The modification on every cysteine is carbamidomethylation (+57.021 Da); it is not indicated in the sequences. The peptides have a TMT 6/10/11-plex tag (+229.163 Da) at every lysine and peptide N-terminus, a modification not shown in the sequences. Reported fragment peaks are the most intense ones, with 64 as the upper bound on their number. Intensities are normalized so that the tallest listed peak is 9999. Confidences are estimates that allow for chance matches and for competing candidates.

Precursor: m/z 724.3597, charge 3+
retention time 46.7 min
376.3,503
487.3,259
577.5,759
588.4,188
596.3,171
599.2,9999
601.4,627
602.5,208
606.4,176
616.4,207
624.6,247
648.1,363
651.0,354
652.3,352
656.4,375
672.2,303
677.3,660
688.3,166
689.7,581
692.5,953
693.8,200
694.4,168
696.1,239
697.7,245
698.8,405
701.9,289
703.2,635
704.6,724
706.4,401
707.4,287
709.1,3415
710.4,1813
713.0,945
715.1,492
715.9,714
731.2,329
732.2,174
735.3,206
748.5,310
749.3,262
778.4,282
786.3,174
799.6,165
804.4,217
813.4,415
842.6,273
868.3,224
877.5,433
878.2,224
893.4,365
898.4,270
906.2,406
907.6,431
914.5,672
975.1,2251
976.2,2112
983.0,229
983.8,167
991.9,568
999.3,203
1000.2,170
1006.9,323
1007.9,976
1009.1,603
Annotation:
mz,ion
376.3,y1
599.2,y7²⁺
601.4,y3
602.5,y3+i
616.4,b3
656.4,y8²⁺
731.2,b4
732.2,b4+i
748.5,y4
778.4,y10²⁺
877.5,y5
975.1,b6
Putative peptide: QEEDEDYREFPQK
Estimated confidence: 99%
Could also be: nothing close
PTMs: only the fixed ones
Monoisotopic mass: 2170.0584 Da
Precursor error: -0.5 ppm
Backbone bonds with an ion: 8 of 12
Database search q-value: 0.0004
Taxon: Homo sapiens
Observed mass: 2170.057 Da
Residues the ladder does not order: Q1-E3, Y7-R8, P11-Q12

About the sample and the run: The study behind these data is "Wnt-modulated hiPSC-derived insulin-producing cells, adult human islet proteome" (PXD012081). The specimen is from Homo sapiens. The digesting enzyme was trypsin. Instrument used: Orbitrap Fusion. Fragmentation used: CID. MS2 resolution: low (0.5 m/z tolerance).